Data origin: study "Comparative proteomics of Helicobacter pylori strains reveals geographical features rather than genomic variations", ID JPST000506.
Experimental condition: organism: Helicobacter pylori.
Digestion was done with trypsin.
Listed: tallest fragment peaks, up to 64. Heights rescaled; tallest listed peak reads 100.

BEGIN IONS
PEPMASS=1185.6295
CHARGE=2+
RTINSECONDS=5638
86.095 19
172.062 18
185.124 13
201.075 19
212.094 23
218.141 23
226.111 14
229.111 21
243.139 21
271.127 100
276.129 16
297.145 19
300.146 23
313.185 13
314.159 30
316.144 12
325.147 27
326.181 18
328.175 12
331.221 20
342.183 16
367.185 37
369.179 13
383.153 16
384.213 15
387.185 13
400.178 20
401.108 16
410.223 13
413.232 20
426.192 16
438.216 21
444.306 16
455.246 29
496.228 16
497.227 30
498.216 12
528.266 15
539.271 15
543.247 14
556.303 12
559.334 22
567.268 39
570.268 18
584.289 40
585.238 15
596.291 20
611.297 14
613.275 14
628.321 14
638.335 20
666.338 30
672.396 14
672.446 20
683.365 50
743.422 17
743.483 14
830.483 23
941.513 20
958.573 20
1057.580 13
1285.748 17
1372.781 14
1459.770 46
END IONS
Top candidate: NGVLAEVVESSDLVQSAIDLIAK
Chance of being right: 0.90
PTMs: none | Precursor error: -10.3 ppm | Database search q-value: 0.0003 | Neutral mass: 2369.244 Da | Residues the ladder does not order: N1-V7, V8-S10, D12-V14, S16-I18, D19-K23
Assigned peaks:
86.095: imm L/I
559.334: y(5)
567.268: b(6)-NH3
666.338: b(7)-NH3
683.365: b(7)
830.483: y(8)
941.513: y(9)-NH3
958.573: y(9)
1285.748: y(12)
1372.781: y(13)